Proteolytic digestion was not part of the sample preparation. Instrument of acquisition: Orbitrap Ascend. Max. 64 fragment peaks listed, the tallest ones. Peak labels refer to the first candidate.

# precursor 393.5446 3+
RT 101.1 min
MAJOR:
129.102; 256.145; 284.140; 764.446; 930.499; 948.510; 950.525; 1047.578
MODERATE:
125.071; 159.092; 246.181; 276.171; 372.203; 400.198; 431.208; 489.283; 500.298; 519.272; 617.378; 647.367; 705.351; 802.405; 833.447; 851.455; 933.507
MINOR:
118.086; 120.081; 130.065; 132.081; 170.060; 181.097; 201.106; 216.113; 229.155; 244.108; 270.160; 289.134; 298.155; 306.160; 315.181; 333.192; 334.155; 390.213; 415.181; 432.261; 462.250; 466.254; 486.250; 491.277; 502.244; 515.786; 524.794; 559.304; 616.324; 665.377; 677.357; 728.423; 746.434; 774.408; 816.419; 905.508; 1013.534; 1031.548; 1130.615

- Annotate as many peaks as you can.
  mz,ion
118.086,y1
246.181,y2
432.261,y3
489.283,y4
617.378,y5
764.446,y6
950.525,y7
1047.578,y8
415.181,b3
229.155,y2-NH3
933.507,y7-NH3
201.106,a2
333.192,internal FKG
372.203,internal KGW
431.208,internal PWF
462.250,internal WFK
500.298,internal KGWK
519.272,internal WFKG
559.304,internal PWFK
616.324,internal PWFKG
802.405,internal PWFKGW
120.081,immonium F
159.092,immonium W

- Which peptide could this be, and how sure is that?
  MPWFKGWKV
Probability correct: 99%

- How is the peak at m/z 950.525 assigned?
  At m/z 950.525 the ion is y7, which denotes the last 7 residues (WFKGWKV), charge 1+.

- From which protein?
  Elongation factor 1-alpha 1 (EEF1A1, P68104), residues 208 to 216 (not unique: other genes encoding it, 2).

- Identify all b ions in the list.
  b3.